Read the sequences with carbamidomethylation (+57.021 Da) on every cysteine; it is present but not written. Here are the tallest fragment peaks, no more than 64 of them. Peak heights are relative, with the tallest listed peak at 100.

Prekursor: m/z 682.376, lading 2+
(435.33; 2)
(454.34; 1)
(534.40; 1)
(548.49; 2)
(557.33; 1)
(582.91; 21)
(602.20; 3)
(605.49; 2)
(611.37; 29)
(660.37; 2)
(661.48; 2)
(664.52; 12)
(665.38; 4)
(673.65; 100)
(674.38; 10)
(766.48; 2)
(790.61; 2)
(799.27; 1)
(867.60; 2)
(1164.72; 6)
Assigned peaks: 435.33: y3; 548.49: y4; 661.48: y5; 1164.72: y9; 582.91: y9++; 605.49: b10++; 557.33: b5-NH3; 673.65: p-H2O++
Peptide call: QAPNYEIINR[+10.0083]K[+8.0142] (99%)
Modified residues: a heavy SILAC label on R10 and a heavy SILAC label on K11
Formula: C47[13C]12H96N12[15N]6O18
Calculated mass: 1362.7375 Da
Matched intensity: 66%
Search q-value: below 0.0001
Source protein: Proline dipeptidase (NWMN_1434, A0A0H3KCW8)
Taxon: Staphylococcus aureus
Neutral mass: 1362.737 Da
Order not shown by the fragments: Q1-A2, P3-E6, N9-R10

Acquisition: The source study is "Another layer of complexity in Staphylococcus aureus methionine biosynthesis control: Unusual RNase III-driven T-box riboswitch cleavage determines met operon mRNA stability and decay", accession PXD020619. The analysed material came from Staphylococcus aureus subsp. aureus str. Newman. Sample conditions: strain: Newman; material: cells; medium: chemically defined medium without methionine; treatment: methionine addition after methionine deprivation; dose: 10 mM methionine. Protein cleavage by trypsin. The fragment scans are low resolution (about ±0.5 m/z).